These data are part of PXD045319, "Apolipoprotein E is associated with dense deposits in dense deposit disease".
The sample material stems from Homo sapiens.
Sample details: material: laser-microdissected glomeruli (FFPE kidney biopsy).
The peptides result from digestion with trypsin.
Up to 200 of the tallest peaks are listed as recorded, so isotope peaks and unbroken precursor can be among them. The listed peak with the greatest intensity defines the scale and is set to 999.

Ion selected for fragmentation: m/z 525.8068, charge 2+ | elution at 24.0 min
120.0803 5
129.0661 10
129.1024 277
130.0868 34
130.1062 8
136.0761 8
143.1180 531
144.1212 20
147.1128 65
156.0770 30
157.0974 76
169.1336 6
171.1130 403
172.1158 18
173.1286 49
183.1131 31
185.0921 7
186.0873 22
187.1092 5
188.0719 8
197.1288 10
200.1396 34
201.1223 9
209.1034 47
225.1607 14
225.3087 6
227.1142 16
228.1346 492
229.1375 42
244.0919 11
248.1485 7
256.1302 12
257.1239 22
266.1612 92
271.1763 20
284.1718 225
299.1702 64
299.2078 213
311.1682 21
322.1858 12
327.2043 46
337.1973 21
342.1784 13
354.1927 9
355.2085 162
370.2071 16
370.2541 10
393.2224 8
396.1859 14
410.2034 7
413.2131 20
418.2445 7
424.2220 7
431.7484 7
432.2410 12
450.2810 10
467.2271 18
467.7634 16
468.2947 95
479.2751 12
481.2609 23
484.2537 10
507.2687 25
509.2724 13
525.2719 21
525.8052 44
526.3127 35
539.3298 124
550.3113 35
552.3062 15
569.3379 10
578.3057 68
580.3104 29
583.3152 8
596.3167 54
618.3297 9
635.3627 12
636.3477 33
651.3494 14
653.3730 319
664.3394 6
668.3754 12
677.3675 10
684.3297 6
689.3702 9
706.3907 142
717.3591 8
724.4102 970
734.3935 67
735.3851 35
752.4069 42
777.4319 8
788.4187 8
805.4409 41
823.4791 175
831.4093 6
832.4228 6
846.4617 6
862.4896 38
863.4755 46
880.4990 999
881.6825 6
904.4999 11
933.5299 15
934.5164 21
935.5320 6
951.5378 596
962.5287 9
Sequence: VAGVANALAHK (secure, 99%)
Modified residues: none
Formula: C46H79N15O13
Calculated monoisotopic mass: 1049.5982 Da
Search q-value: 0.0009
Observed mass: 1049.599 Da
Stretches of unproven order: none
Annotated peaks: 147.1128 y1+, 284.1718 y2+, 355.2085 y3+, 468.2947 y4+, 539.3298 y5+, 653.3730 y6+, 724.4102 y7+, 823.4791 y8+, 880.4990 y9+, 951.5378 y10+, 171.1130 b2+, 228.1346 b3+, 327.2043 b4+, 583.3152 b7+, 904.4999 b10+, 129.1024 y1-H2O+, 130.0868 y1-NH3+, 266.1612 y2-H2O+, 337.1973 y3-H2O+, 450.2810 y4-H2O+, 636.3477 y6-NH3+, 354.1927 y7-NH3++, 863.4755 y9-NH3+, 432.2410 y9-NH3++, 934.5164 y10-NH3+, 467.7634 y10-NH3++, 143.1180 a2+, 200.1396 a3+, 299.2078 a4+, 525.8052 parent++, 129.0661 internal AG, 157.0974 internal GV, 186.0873 internal AN, 209.1034 internal AH, 257.1239 internal ANA, 299.1702 internal NAL, 322.1858 internal LAH, 342.1784 internal GVAN, 370.2071 internal ANAL, 393.2224 internal ALAH, 130.1062 y1-H2O+ M+1, 144.1212 a2+ M+1, 172.1158 b2+ M+1, 229.1375 b3+ M+1